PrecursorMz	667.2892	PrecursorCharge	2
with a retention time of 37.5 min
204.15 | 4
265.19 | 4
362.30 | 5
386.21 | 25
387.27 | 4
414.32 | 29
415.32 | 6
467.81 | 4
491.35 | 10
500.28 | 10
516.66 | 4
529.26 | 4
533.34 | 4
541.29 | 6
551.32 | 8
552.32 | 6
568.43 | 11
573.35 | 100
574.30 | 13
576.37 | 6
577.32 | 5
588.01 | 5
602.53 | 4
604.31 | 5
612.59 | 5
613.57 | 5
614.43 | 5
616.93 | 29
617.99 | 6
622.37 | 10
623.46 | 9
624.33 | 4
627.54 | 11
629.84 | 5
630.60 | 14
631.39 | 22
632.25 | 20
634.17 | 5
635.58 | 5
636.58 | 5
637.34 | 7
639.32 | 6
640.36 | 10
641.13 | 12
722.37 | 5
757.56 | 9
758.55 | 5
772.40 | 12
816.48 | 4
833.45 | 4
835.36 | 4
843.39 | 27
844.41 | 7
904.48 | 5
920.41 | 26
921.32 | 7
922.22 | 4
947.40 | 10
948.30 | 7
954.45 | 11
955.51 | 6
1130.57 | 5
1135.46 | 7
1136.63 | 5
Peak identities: 204.15 y2 +GK; 414.32 y4 +PI; 529.26 y5 +D; 265.19 y5(2+); 772.40 y6 +Y(+79.97); 843.39 y7 +A; 1135.46 y9 +YE; 568.43 y9(2+); 616.93 y10(2+) +P; 362.30 b3 +TPY; 491.35 b4 +E; 920.41 b7 +AY(+79.97)D; 1130.57 b9 +PI; 954.45 y8-H2O; 415.32 y4+i; 844.41 y7+i; 921.32 b7+i; 1136.63 y9+i
Call: TPYEAY(+79.97)DPIGK [firm, 99%]
Modified residues: phosphorylation on Y6 | Formula: C58H85N12O22P | Monoisotopic mass: 1332.5639 Da | Precursor mass error: -0.0 ppm | Intensity explained: 32% | Source protein: Kin of IRRE-like protein 1 (KIRREL1, Q96J84) | Protein's organism: Homo sapiens | Order not shown by the fragments: P8-I9, G10-K11

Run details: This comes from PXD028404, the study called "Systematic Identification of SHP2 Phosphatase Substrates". The analysed material came from Homo sapiens. Conditions of this sample: strain: HEK293 SHP2 knockout; material: cells; genotype: wild-type SHP2; treatment: EGF; extract: global, PT66 phosphotyrosine antibody and PolyMAC enrichment. Proteins were digested with trypsin. Note that the data were acquired on LTQ Orbitrap Velos with CID fragmentation. Low-resolution MS/MS; allow 0.5 m/z on fragment masses.